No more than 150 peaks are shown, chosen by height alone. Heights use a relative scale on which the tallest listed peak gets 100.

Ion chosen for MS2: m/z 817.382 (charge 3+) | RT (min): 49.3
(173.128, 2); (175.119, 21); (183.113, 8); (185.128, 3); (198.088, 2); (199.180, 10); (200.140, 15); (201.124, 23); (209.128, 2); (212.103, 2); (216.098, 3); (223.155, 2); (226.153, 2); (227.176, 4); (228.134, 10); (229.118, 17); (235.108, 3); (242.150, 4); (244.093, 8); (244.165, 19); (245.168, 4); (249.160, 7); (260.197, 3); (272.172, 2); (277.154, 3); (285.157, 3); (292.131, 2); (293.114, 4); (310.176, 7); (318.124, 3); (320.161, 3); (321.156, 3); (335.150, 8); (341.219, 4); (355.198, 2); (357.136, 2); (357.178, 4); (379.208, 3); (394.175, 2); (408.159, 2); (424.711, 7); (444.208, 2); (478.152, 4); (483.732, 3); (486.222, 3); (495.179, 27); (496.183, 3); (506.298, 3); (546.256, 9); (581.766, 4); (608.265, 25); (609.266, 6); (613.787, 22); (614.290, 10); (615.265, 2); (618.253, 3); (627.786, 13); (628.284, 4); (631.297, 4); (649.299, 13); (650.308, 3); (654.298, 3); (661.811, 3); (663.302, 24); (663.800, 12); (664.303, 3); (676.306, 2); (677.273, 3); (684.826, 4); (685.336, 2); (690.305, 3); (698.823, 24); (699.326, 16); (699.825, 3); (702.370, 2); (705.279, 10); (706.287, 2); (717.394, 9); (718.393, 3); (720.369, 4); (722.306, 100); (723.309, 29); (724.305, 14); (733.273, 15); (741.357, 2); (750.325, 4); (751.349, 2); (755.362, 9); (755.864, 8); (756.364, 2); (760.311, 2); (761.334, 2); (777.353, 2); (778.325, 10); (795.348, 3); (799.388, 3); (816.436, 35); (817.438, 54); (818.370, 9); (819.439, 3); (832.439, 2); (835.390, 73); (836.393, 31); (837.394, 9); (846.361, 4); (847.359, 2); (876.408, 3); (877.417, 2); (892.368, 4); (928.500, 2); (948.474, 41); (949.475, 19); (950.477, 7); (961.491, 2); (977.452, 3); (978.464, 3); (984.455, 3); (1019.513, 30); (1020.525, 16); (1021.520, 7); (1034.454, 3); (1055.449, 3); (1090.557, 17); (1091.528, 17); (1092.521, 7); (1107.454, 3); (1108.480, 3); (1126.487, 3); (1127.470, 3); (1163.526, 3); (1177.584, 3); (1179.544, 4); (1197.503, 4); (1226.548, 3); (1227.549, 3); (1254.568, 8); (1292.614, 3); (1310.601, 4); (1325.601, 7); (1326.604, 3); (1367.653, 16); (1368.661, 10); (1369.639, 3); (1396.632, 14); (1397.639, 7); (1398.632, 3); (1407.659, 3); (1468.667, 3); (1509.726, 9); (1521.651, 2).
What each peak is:
ion	m/z
int. VT-CO	173.128
y1	175.119
int. VT-H2O	183.113
int. AL	185.128
int. TGG-H2O	198.088
int. LI-CO	199.180
int. IN-CO	200.140
int. VT	201.124
int. TGG	216.098
int. LI	227.176
int. IN	228.134
int. YA	235.108
b2	242.150
int. GYA	292.131
int. YE	293.114
y2-NH3	318.124
y2	335.150
int. LIN	341.219
y3-NH3	478.152
y3	495.179
y3 13C	496.183
y4	608.265
y4 13C	609.266
y5-NH3	705.279
y5-NH3 13C	706.287
y5	722.306
y5 13C	723.309
y6	835.390
y6 13C	836.393
y6 13C2	837.394
y7	948.474
y7 13C	949.475
y7 13C2	950.477
b18++	978.464
y8	1019.513
y8 13C	1020.525
y8 13C2	1021.520
y9	1090.557
b11	1197.503
y12	1367.653
y12 13C	1368.661
Interpretation: [Acetyl]-AKYESDM[Oxidation]VTGGYAALINLC[Carbamidomethyl]C[Carbamidomethyl]R
Match confidence: 30%
Other possibilities: AK[Acetyl]YESDM[Oxidation]VTGGYAALINLC[Carbamidomethyl]C[Carbamidomethyl]R 15%
The site of the modification is ambiguous.
Observed mass: 2449.124 Da

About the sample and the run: Taxonomy: Homo sapiens. Recorded for this sample: strain: RT-112; material: cultured cells; genotype: HDAC5 overexpression (lentiviral); health: urothelial carcinoma; medium: DMEM GlutaMAX with 10% fetal calf serum. The proteins underwent trypsin digestion. Spectra from Q Exactive, fragmentation method HCD.